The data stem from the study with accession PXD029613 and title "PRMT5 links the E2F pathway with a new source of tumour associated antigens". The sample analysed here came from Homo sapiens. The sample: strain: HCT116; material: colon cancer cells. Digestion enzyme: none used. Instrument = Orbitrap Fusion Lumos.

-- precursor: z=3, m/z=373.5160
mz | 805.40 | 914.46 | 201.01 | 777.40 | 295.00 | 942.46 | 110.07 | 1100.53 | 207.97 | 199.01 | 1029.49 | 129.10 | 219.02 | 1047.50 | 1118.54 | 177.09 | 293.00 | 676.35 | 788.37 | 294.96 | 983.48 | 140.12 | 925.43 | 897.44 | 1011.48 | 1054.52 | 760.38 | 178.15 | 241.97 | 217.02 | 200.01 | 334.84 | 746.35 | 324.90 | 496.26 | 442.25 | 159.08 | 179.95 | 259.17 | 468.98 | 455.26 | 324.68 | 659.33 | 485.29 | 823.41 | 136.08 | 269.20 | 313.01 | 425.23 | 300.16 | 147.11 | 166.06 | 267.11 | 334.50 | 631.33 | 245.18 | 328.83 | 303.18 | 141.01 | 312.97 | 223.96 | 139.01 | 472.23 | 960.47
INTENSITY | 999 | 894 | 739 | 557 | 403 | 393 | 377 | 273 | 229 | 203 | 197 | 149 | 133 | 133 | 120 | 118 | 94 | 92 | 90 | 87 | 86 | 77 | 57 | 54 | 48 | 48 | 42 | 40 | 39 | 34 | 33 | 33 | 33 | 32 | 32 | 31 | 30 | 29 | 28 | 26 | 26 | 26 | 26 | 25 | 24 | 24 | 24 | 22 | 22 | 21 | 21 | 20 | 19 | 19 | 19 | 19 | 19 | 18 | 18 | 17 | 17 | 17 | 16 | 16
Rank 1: RERAYEHSA
Assignment confidence: 99%
Next best: none in contention
Mods: none
Molecular formula: C46H71N17O16
Mass error: -0.3 ppm
Matched intensity: 54%
Cleavages seen: 5 of 8
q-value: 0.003
Taxon: Homo sapiens
Neutral mass: 1117.526 Da
Stretches of unproven order: R1-R3, A4-Y5
Assignments: [(177.09, "y2"), (442.25, "b3"), (676.35, "b5"), (805.40, "b6"), (942.46, "b7"), (1029.49, "b8"), (159.08, "y2-H2O"), (425.23, "b3-NH3"), (496.26, "b4-NH3"), (659.33, "b5-NH3"), (788.37, "b6-NH3"), (925.43, "b7-NH3"), (1011.48, "b8-H2O"), (777.40, "a6"), (914.46, "a7"), (1118.54, "p"), (110.07, "immonium H"), (136.08, "immonium Y")]